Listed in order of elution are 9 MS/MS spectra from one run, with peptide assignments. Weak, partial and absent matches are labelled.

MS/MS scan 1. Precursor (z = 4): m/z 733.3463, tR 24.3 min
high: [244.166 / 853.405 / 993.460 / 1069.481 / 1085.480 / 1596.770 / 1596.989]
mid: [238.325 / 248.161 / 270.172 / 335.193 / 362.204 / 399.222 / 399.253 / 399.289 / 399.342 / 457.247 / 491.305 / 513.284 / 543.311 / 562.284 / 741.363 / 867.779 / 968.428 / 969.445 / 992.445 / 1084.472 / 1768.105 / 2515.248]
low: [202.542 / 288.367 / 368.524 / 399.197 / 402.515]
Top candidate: RIENNNNNDSHTNKPLTN[+0.9840]GSTC[+57.0215]ISTK
How sure: high
Also possible: none close
Modified residues: deamidation on N18 and carbamidomethylation on C22
Chemical formula: C116H192N40O47S
Protein: (Dihydro)ceramide Synthase (LAG1) (A0A3Q0KKF1)
Taxon: Schistosoma mansoni
Ions assigned:
- 248.161: y(2)+
- 335.193: y(3)+
- 513.284: b(4)+
- 741.363: b(6)+
- 853.405: y(8)+
- 968.428: y(9)+
- 969.445: b(8)+
- 1069.481: y(10)+
- 1084.472: b(9)+

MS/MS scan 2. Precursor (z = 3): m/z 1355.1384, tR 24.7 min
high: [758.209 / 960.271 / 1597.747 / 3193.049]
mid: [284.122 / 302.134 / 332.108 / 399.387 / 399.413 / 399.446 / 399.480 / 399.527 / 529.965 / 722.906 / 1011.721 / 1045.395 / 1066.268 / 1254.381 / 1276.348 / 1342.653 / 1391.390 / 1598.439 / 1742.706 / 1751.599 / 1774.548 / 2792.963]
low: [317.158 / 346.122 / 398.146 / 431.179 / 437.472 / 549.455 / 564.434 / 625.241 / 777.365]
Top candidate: VSDETEC[+57.0215]ESESETEDNKEESDKDDNSDSDNEDDED, carrying a sodium ion in place of a proton (+21.982 Da) at an undetermined site
How sure: low
Also possible: none close
Ions assigned:
- 284.122: b(3)-H2O+
- 302.134: b(3)+
- 332.108: internal SDE
- 346.122: internal DET
- 431.179: b(4)+
- 758.209: y(6)+
- 960.271: y(8)+
- 1276.348: y(11)+
- 1391.390: y(12)+
- 2792.963: y(24)-H2O+

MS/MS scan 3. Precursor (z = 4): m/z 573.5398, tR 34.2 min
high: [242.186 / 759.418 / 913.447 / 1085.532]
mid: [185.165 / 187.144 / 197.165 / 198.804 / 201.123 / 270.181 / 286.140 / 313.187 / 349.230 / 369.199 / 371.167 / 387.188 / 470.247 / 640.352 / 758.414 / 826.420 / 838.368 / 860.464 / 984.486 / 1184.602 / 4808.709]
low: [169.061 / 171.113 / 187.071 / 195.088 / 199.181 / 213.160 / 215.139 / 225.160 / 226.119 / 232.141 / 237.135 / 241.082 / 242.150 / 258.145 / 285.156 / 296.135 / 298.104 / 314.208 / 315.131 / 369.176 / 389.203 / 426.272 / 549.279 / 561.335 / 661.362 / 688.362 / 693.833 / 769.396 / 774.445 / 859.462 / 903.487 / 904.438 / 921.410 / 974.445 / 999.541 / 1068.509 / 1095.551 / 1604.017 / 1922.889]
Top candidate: [+57.0215]-VLVGQEETGHVTASGEGLTHGR
How sure: moderate
Also possible: none close
Ions assigned:
- 169.061: internal GE-H2O
- 171.113: internal GL
- 185.165: internal LV-CO
- 187.071: internal GE
- 187.144: internal LT-CO
- 195.088: internal GH
- 201.123: internal VT
- 213.160: internal LV
- 215.139: internal LT
- 232.141: y(2)+
- 237.135: internal HV
- 242.186: a(2)+
- 270.181: b(2)+
- 285.156: internal VGQ
- 296.135: internal TGH
- 315.131: internal GQE
- 369.199: y(3)+
- 426.272: b(4)+
- 470.247: y(4)+
- 640.352: y(6)+
- 769.396: y(7)+
- 826.420: y(8)+
- 984.486: y(10)+
- 1068.509: y(11)-NH3+
- 1085.532: y(11)+
- 1184.602: y(12)+
- 1922.889: y(19)+

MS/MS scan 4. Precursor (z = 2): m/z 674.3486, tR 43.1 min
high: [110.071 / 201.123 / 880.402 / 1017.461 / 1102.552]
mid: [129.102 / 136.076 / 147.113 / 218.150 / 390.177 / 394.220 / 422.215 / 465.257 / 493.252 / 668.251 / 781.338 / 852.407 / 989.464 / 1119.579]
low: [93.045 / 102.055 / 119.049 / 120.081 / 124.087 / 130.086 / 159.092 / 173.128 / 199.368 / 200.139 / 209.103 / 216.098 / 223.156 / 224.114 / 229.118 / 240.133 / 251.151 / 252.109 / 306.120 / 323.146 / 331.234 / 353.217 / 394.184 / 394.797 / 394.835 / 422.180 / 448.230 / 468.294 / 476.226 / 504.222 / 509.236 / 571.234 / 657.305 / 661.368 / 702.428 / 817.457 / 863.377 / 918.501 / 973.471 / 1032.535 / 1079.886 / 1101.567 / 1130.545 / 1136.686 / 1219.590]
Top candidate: DLSNTDLVHIAK + a sodium ion in place of a proton (+21.982 Da) (site open)
How sure: high
Also possible: none close
Ions assigned:
- 110.071: H immonium
- 129.102: y(1)-H2O+
- 130.086: y(1)-NH3+
- 147.113: y(1)+
- 200.139: y(2)-H2O+
- 201.123: a(2)+
- 216.098: internal NT
- 218.150: y(2)+
- 223.156: internal HI-CO
- 229.118: b(2)+
- 251.151: internal HI
- 331.234: y(3)+
- 468.294: y(4)+
- 509.236: b(9)++
- 668.251: b(6)+
- 781.338: b(7)+
- 817.457: y(7)+
- 852.407: a(8)+
- 863.377: b(8)-NH3+
- 880.402: b(8)+
- 918.501: y(8)+
- 989.464: a(9)+
- 1017.461: b(9)+
- 1101.567: y(10)-H2O+
- 1102.552: y(10)-NH3+
- 1119.579: y(10)+
- 1130.545: b(10)+

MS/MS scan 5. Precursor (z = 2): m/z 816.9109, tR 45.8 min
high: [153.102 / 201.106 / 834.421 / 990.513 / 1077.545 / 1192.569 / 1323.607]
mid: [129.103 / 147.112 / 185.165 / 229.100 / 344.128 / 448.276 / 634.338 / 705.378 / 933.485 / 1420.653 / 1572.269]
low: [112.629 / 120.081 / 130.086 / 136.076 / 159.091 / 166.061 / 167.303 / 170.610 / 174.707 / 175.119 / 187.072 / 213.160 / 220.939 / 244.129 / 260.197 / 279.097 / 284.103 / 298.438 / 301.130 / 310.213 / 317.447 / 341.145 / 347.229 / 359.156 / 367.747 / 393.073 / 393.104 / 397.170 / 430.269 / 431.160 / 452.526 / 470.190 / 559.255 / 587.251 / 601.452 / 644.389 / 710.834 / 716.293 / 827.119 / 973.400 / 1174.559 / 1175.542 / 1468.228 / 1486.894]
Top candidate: VLPMN[+0.9840]SGVEAGETSIK
How sure: very high
Also possible: none close
Modified residues: deamidation on N5
Chemical formula: C69H117N17O26S
Ions assigned:
- 129.103: y(1)-H2O+
- 130.086: y(1)-NH3+
- 147.112: y(1)+
- 185.165: a(2)+
- 187.072: internal GE
- 201.106: internal PM-CO
- 213.160: b(2)+
- 229.100: internal PM
- 244.129: internal SGV
- 260.197: y(2)+
- 310.213: b(3)+
- 344.128: internal PMN[+0.9840]
- 347.229: y(3)+
- 359.156: internal N[+0.9840]SGV
- 430.269: y(4)-H2O+
- 431.160: internal PMN[+0.9840]S
- 448.276: y(4)+
- 587.251: internal PMN[+0.9840]SGV
- 634.338: y(6)+
- 705.378: y(7)+
- 710.834: y(14)++
- 834.421: y(8)+
- 933.485: y(9)+
- 990.513: y(10)+
- 1077.545: y(11)+
- 1174.559: y(12)-H2O+
- 1175.542: y(12)-NH3+
- 1192.569: y(12)+
- 1323.607: y(13)+
- 1420.653: y(14)+

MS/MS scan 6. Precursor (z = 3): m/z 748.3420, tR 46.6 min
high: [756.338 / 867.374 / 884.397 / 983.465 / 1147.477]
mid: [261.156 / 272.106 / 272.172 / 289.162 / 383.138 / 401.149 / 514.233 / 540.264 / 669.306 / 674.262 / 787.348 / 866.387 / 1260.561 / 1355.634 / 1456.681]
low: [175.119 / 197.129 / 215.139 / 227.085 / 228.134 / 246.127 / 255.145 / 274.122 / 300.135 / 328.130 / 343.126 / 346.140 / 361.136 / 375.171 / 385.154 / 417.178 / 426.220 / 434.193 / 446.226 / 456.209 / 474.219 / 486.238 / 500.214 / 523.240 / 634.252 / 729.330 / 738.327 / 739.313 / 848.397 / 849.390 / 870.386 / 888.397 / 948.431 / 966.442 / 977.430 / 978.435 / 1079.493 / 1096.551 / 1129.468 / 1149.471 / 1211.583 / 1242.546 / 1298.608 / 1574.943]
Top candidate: C[+39.9949]KELC[+57.0215]LTGSDLVQSENHNR
How sure: moderate
Also possible: none close
Ions assigned:
- 175.119: y(1)+
- 197.129: internal LT-H2O
- 215.139: internal LT
- 228.134: internal VQ
- 246.127: internal LC[+57.0215]-CO
- 272.106: b(2)+
- 274.122: internal LC[+57.0215]
- 289.162: y(2)+
- 361.136: internal TGSD
- 375.171: internal C[+57.0215]LT
- 383.138: b(3)-H2O+
- 401.149: b(3)+
- 426.220: y(3)+
- 434.193: y(7)-NH3++
- 486.238: a(4)+
- 514.233: b(4)+
- 523.240: y(4)-NH3+
- 540.264: y(4)+
- 669.306: y(5)+
- 674.262: b(5)+
- 738.327: y(6)-H2O+
- 739.313: y(6)-NH3+
- 756.338: y(6)+
- 787.348: b(6)+
- 866.387: y(7)-H2O+
- 867.374: y(7)-NH3+
- 870.386: b(7)-H2O+
- 884.397: y(7)+
- 888.397: b(7)+
- 966.442: y(8)-NH3+
- 983.465: y(8)+
- 1096.551: y(9)+
- 1129.468: b(10)-H2O+
- 1147.477: b(10)+
- 1211.583: y(10)+
- 1242.546: b(11)-H2O+
- 1260.561: b(11)+
- 1298.608: y(11)+
- 1355.634: y(12)+
- 1456.681: y(13)+

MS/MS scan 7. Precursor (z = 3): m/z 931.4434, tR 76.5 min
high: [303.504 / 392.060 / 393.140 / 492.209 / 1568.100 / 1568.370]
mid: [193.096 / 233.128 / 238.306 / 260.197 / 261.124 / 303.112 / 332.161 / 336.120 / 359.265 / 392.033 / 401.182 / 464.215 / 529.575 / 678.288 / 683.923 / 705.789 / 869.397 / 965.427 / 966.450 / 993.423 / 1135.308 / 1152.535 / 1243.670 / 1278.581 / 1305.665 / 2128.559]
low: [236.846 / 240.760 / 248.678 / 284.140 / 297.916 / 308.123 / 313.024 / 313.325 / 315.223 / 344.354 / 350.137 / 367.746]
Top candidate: [+57.0215]-YDGVWSVEVPYASAM[+15.9949]ENDYALVLK
How sure: very low
Also possible: none close
Ions assigned:
- 193.096: a(1)+
- 260.197: y(2)+
- 308.123: a(2)+
- 332.161: internal PYA
- 336.120: b(2)+
- 350.137: internal DYA
- 359.265: y(3)+
- 393.140: b(3)+
- 464.215: a(4)+
- 492.209: b(4)+
- 678.288: b(5)+
- 993.423: b(8)+
- 1305.665: y(12)-CH4SO+

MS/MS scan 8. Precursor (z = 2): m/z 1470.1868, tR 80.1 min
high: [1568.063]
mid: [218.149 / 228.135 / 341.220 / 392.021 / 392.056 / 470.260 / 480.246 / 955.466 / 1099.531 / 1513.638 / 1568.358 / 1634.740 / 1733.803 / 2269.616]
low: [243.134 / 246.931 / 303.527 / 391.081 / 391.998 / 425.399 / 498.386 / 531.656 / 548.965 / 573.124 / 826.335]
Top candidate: [+57.0215]-GILEYTEDEVVSSDFVGSTSSSIFDAK
How sure: low
Also possible: none close
Ions assigned:
- 218.149: y(2)+
- 228.135: b(2)+
- 341.220: b(3)+
- 470.260: b(4)+
- 480.246: y(4)+
- 955.466: y(9)+
- 1099.531: y(11)+
- 1634.740: y(16)+
- 1733.803: y(17)+

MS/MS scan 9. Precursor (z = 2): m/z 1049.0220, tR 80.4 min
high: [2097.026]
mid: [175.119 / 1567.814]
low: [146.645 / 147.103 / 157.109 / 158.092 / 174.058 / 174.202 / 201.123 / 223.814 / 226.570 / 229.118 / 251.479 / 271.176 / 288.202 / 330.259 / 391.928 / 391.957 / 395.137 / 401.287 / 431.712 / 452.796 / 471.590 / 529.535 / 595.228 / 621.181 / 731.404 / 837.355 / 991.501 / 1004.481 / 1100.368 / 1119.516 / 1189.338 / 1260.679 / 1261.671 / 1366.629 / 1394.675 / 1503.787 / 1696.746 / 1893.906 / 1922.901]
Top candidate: DLQSEIESLSLENSELIR with a sodium ion in place of a proton (+21.982 Da); the site is not settled
How sure: low
Also possible: none close
Ions assigned:
- 157.109: y(1)-H2O+
- 158.092: y(1)-NH3+
- 175.119: y(1)+
- 201.123: a(2)+
- 229.118: b(2)+
- 271.176: y(2)-NH3+
- 288.202: y(2)+
- 401.287: y(3)+
- 595.228: b(5)+
- 731.404: y(6)+
- 837.355: b(7)+
- 991.501: y(17)++
- 1260.679: y(11)+
- 1366.629: b(12)+
- 1696.746: b(15)+
- 1922.901: b(17)+
- 2097.026: precursor+

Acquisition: Sample from Schistosoma mansoni. The sample: material: esophageal fragment; time: adult, 45 days after mouse infection. Enzymatic digestion was performed using trypsin.